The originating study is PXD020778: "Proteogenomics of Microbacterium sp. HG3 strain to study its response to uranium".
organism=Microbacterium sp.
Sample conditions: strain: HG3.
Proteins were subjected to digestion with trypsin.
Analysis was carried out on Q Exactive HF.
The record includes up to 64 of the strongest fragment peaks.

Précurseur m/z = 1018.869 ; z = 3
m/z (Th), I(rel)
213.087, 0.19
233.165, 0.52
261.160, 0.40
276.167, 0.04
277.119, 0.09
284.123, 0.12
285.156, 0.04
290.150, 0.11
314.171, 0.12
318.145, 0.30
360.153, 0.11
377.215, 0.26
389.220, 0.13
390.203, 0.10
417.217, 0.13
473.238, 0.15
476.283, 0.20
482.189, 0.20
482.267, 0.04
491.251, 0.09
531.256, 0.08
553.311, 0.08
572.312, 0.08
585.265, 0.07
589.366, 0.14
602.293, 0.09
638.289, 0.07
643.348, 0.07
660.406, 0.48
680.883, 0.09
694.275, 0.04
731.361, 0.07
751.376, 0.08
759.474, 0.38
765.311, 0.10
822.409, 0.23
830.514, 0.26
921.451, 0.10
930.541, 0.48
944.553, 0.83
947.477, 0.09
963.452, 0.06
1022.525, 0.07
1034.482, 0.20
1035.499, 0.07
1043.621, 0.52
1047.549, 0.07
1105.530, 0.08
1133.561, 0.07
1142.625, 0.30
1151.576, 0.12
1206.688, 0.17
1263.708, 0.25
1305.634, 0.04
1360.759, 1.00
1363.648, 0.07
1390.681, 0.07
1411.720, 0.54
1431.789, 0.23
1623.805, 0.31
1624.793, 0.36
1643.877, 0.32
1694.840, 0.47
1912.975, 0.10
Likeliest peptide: LFETVALRPDGPDPDAPGYVNAVALVTTR (0.99)
Elemental formula: C137H216N36O43
Bonds covered: 19 of 28
Measured neutral mass: 3053.585 Da
Residues whose order the peaks leave open: L1-F2, V5-R8, P9-D10, G11-D13, P14-D15, T28-R29
Marked peaks: int. PD 213.087, a2 233.165, b2 261.160, y2 276.167, int. FE 277.119, int. PDA 284.123, int. VNA 285.156, int. PGY 318.145, y3 377.215, b3 390.203, int. PGYV 417.217, b4-H2O 473.238, y4 476.283, int. PDGPD 482.189, b4 491.251, int. PGYVN 531.256, b5-H2O 572.312, y5 589.366, int. PGYVNA 602.293, b6-H2O 643.348, y6 660.406, y13²⁺ 680.883, y7 759.474, y8 830.514, b8 930.541, y9 944.553, y10 1043.621, b10 1142.625, y11 1206.688, y12 1263.708, y13 1360.759, b13 1411.720, y14 1431.789, b15 1623.805, y16 1643.877, b16 1694.840, y19 1912.975